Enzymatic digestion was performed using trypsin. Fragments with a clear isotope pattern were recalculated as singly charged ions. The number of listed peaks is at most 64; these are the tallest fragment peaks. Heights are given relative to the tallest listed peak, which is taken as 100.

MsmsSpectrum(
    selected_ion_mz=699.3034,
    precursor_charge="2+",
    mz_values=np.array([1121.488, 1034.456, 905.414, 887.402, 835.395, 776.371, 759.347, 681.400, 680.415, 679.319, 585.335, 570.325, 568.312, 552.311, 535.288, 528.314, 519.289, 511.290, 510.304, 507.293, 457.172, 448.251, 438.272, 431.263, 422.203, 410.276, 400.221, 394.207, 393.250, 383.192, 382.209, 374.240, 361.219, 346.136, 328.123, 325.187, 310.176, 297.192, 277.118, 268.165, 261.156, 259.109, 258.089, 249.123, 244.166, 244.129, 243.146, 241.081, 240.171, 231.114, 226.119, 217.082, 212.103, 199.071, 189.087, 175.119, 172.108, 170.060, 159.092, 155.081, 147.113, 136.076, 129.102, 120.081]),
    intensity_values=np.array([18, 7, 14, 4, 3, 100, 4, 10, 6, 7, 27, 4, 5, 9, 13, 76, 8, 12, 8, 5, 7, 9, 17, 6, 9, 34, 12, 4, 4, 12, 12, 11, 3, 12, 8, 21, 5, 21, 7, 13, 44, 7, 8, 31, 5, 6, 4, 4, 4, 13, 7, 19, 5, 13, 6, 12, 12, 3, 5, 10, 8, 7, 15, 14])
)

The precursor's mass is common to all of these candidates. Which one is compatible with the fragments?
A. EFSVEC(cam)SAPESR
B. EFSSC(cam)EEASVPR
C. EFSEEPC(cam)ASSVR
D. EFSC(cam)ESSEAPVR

C

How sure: near certain
Ions assigned: 776.371 is y7 | 249.123 is a2 | 1121.488 is y10 | 120.081 is imm(F) | 905.414 is y8 | 346.136 is b3-H2O | 175.119 is y1 | 448.251 is y4 | 519.289 is y5 | 1034.456 is y9 | 277.118 is b2 | 259.109 is b2-H2O | 679.319 is y6 | 759.347 is y7-NH3 | 887.402 is y8-H2O | 361.219 is y3